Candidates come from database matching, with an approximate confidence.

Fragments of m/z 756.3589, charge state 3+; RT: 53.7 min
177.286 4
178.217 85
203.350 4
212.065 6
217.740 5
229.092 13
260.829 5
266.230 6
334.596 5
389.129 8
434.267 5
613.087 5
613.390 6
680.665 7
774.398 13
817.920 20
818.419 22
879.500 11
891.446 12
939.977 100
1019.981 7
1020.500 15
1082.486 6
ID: NNC[Carbamidomethyl]PFSADENYRPLAK[GG]TR (90%)
Error: -0.0 ppm
Bond coverage: 5 of 17
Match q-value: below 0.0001
Source protein: Pericentriolar material 1 protein (PCM1, Q15154)
Location: 955-972
Measured neutral mass: 2266.055 Da
Explained peaks: b2-NH3 212.07, b2 229.09, b3 389.13, y12²⁺ 774.40, y13²⁺ 817.92, y13²⁺ 13C 818.42, y14²⁺ 891.45, y15²⁺ 939.98, y16²⁺ 1019.98

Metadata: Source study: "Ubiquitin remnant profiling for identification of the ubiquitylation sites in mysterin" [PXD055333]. Organism(s): Homo sapiens. Sample conditions: strain: HEK293T; material: cells; genotype: mysterin RING finger mutant (H4014N) overexpression; extract: K-ε-GG ubiquitin remnant peptide enrichment. Digestion was done with trypsin. Fragmentation: HCD; instrument: Orbitrap Fusion Lumos.